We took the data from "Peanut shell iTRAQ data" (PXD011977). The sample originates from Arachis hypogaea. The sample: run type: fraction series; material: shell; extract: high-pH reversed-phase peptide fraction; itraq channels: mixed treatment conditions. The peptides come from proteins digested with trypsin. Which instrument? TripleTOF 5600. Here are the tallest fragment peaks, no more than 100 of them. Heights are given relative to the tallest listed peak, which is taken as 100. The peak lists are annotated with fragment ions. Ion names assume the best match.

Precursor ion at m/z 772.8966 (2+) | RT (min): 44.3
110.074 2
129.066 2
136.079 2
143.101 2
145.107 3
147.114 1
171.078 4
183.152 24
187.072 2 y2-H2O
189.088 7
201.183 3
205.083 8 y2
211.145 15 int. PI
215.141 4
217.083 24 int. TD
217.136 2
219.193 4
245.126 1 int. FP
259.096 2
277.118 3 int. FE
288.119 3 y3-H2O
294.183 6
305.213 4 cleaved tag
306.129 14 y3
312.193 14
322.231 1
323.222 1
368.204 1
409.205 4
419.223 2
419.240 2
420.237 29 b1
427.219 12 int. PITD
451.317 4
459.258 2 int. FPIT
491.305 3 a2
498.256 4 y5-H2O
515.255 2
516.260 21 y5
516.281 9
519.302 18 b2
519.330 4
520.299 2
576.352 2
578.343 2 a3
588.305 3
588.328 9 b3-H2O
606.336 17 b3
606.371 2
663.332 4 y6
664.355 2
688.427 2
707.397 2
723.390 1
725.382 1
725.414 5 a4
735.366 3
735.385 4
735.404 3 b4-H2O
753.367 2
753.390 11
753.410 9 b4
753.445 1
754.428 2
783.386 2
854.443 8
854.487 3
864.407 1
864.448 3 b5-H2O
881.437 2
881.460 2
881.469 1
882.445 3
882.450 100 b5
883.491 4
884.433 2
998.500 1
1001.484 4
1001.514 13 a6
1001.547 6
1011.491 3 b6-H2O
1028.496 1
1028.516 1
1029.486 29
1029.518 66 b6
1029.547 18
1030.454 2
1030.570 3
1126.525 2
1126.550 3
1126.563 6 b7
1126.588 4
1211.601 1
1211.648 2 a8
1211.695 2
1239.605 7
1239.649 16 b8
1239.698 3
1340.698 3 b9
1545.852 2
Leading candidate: (+304.21)-DVSFEFPITDA - 99%
Modified residues: an iTRAQ 8-plex tag on the N-terminus | Matched intensity: 61% | Cleavages seen: 9 of 10 | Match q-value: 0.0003 | Source protein: 40S ribosomal protein S7 (Ahy_B03g067164, A0A445A669) | Precursor neutral mass: 1543.779 Da | Order not shown by the fragments: D10-A11